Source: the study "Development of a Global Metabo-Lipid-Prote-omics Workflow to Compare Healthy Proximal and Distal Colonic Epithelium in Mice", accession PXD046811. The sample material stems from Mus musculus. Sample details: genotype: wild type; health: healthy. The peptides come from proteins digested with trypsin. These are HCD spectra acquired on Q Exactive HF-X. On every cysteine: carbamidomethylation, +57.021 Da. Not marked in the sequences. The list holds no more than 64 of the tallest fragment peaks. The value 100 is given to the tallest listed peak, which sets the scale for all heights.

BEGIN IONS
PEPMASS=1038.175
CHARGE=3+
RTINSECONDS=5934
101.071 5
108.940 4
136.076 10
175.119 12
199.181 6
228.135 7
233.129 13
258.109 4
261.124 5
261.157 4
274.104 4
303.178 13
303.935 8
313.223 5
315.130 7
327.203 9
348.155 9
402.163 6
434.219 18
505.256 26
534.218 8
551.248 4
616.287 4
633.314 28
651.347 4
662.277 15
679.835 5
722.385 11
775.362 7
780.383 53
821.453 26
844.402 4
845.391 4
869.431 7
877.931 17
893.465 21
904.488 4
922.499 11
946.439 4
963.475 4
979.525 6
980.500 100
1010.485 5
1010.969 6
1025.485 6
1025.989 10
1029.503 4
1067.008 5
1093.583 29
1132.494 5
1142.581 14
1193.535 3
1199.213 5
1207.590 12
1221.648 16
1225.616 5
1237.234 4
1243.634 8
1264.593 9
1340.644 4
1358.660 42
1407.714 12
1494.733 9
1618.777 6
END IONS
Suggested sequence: LLSAEHAVTGYTDPYSGEQISLFQAMQR, probability 0.99
Modified residues: none
Molecular formula: C137H210N36O45S
Monoisotopic mass: 3111.4971 Da
Explained intensity: 83%
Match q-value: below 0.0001
Protein: Epiplakin (Eppk1, Q8R0W0)
Location: 689-716
Species: Mus musculus
Measured neutral mass: 3111.503 Da
Order not fixed by the main ion series: L1-H6, P14-Y15, G17-E18
Explained peaks:
  101.07 Imm-Q
  136.08 Imm-Y
  175.12 y1+
  199.18 a2+
  233.13 int. PY-CO
  258.11 int. EQ
  261.12 int. PY
  274.10 int. SGE
  303.18 y2+
  315.13 int. GEQ
  348.16 int. PYS
  402.16 int. SGEQ
  434.22 y3+
  505.26 y4+
  534.22 int. PYSGE
  616.29 y5-NH3+
  633.31 y5+
  651.35 b6+
  662.28 int. PYSGEQ
  679.84 b13++
  722.39 b7+
  780.38 y6+
  821.45 b8+
  844.40 b16-H2O++
  877.93 y15++
  893.47 y7+
  904.49 b9-H2O+
  922.50 b9+
  946.44 b18++
  963.48 y8-NH3+
  979.53 b10+
  980.50 y8+
  1067.01 b20++
  1093.58 y9+
  1142.58 b11+
  1221.65 y10+
  1225.62 b12-H2O+
  1243.63 b12+
  1340.64 b13-H2O+
  1358.66 b13+
  1407.71 y12+
  1494.73 y13+
  1618.78 b15+